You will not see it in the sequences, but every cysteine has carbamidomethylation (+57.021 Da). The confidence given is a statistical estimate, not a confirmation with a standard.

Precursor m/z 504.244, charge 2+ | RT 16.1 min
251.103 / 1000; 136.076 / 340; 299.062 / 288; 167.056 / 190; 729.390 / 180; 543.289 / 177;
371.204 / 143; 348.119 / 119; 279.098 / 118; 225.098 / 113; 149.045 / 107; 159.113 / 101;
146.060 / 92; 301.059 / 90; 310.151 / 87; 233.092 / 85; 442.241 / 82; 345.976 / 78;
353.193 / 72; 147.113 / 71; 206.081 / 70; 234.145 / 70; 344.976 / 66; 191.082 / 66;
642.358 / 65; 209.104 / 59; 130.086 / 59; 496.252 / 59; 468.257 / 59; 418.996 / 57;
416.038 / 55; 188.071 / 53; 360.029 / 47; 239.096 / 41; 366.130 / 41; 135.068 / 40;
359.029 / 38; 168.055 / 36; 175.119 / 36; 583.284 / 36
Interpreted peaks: 147.113 y_1 +K, 234.145 y_2 +S, 371.204 y_3 +H, 442.241 y_4 +A, 543.289 y_5 +T, 642.358 y_6 +V, 729.390 y_7 +S, 279.098 b_2 +DY, 366.130 b_3 +S, 130.086 y_1-NH3, 353.193 y_3-H2O, 348.119 b_3-H2O, 251.103 a_2, 209.104 int(AH), 225.098 int(HS), 310.151 int(TAH), 136.076 imm(Y)
First choice: DYSVTAHSK (0.99)
Mods: none
Calculated monoisotopic mass: 1006.4720 Da
Bonds covered: 7 of 8
Observed mass: 1006.473 Da
Residues whose order the peaks leave open: D1-Y2

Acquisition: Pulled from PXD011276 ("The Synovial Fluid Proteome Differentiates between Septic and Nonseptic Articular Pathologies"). The biological source of the sample is Equus caballus. The protease used was trypsin. The mass spectrometer was Q Exactive.